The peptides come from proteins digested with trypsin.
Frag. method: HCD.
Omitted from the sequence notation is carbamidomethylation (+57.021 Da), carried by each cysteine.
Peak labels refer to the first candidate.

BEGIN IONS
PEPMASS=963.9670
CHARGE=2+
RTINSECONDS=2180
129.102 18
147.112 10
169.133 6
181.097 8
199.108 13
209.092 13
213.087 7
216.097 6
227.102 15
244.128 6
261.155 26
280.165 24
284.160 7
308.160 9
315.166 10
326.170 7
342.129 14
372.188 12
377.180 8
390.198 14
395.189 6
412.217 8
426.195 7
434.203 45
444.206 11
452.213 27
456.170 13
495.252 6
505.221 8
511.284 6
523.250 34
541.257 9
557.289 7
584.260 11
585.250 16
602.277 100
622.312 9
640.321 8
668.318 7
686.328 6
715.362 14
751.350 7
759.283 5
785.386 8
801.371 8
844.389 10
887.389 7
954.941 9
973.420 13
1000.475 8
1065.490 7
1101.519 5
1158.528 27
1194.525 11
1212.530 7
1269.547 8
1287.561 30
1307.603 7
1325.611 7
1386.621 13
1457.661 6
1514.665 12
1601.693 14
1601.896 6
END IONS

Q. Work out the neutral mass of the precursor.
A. 1925.919 Da [(m/z − 1.00728) × 2].

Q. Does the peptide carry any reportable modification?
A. Yes. To be listed: deamidation on Q1.

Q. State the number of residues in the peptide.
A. 18 amino acid residues.

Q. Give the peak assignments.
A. [(129.102, "y_1-18"), (147.112, "y_1"), (199.108, "a_2"), (209.092, "b_2-18"), (213.087, "internal-PD"), (216.097, "internal-SGA"), (227.102, "b_2"), (244.128, "y_2-17"), (261.155, "y_2"), (284.160, "internal-PVS"), (308.160, "b_3-18"), (315.166, "internal-EGK"), (326.170, "b_3"), (342.129, "internal-PDE"), (372.188, "y_3-18"), (390.198, "y_3"), (395.189, "b_4-18"), (412.217, "internal-PVSGA"), (444.206, "internal-EGKE"), (452.213, "b_5-18"), (456.170, "internal-PDEN"), (505.221, "y_4"), (511.284, "internal-PVSGAV"), (523.250, "b_6-18"), (541.257, "b_6"), (584.260, "y_5-18"), (585.250, "y_5-17"), (602.277, "y_5"), (622.312, "b_7-18"), (640.321, "b_7"), (715.362, "y_6"), (751.350, "b_8-18")]

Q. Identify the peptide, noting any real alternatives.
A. Q(deam)PVSGAVEGKEELPDENK
Conf.: 0.99

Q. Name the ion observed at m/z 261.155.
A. m/z 261.155 is labelled y_2, which refers to the last 2 residues (NK), charge 1+.

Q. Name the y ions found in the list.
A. y1, y2, y3, y4, y5 and y6.

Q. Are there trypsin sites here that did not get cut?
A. missed=1; after K10.